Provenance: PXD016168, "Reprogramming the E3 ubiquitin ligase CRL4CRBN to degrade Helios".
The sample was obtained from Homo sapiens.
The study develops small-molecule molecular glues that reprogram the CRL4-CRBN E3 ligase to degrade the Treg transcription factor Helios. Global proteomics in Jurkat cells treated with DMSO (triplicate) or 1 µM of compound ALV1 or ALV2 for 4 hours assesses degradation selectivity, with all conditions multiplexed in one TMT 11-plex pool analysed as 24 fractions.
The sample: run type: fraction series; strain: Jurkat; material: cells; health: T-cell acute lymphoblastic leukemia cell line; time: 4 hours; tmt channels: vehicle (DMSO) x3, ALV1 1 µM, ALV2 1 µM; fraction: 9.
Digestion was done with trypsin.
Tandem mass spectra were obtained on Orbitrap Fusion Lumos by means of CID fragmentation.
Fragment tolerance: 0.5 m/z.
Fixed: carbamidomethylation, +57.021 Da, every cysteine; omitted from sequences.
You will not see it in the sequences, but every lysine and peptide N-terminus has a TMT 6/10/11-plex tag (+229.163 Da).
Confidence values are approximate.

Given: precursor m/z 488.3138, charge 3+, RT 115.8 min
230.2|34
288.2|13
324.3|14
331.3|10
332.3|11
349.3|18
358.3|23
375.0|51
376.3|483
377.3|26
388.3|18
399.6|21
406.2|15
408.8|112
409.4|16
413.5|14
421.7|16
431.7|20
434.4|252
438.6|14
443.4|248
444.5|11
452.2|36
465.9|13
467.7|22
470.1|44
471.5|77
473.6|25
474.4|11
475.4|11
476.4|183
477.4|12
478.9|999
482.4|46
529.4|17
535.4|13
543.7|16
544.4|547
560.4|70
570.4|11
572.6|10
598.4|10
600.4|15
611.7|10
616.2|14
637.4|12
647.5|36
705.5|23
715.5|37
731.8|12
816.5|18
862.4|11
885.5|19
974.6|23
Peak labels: 376.3 [y1 +K] | 560.4 [y3 +AL] | 647.5 [y4 +S] | 375.0 [y5 2+ +T] | 467.7 [y7 2+ +SV] | 715.5 [b5] | 408.8 [b6 2+ +T] | 452.2 [b7 2+ +S] | 974.6 [b8 +A] | 544.4 [b9 2+ +L] | 443.4 [b7-H2O 2+] | 478.9 [b8-H2O 2+] | 482.4 [parent-H2O 3+] | 377.3 [y1 M+1]
Possible peptides:
- SVISVTSALK | 99%
Precursor error: +1.6 ppm
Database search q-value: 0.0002
Protein match: Serine/threonine-protein kinase Nek1 (NEK1, Q96PY6)
Protein positions: 672-681
Order taken from the database: S1-I3, S4-V5